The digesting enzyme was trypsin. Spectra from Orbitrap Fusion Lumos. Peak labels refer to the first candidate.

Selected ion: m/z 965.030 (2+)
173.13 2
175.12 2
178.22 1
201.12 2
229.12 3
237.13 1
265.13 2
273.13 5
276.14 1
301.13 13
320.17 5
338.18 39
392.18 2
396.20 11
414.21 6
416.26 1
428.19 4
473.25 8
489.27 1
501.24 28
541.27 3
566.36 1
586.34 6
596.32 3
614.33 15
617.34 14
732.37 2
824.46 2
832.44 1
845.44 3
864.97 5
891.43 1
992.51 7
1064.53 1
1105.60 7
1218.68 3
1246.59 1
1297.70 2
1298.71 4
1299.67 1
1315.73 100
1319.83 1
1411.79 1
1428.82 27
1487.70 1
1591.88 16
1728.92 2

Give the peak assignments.
175.12 y1 | 489.27 y4 | 617.34 y5 | 732.37 y6 | 845.44 y7 | 992.51 y8 | 1105.60 y9 | 1218.68 y10 | 1315.73 y11 | 1428.82 y12 | 1591.88 y13 | 1728.92 y14 | 864.97 y14++ | 201.12 b2 | 338.18 b3 | 501.24 b4 | 614.33 b5 | 824.46 b7 | 1298.71 y11-NH3 | 1411.79 y12-NH3 | 320.17 b3-H2O | 596.32 b5-H2O | 173.13 a2 | 473.25 a4 | 586.34 a5 | 229.12 int. ID | 237.13 int. VH | 273.13 int. HY-CO | 301.13 int. HY | 414.21 int. HYL

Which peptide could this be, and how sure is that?
TVHYLPILFIDQLSNR
Est. probability: 0.99
Lower-ranked matches: nothing close

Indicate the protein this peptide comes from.
Lipid scramblase CLPTM1L (CLPTM1L, Q96KA5), residues 206 to 221.

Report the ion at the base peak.
The signal at m/z 1315.73 corresponds to y11, namely the last 11 residues (PILFIDQLSNR), charge 1+.

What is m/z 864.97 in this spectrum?
Assignment for m/z 864.97: y14++, i.e. the last 14 residues (HYLPILFIDQLSNR), charge 2+.

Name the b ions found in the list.
b2, b3, b4, b5 and b7.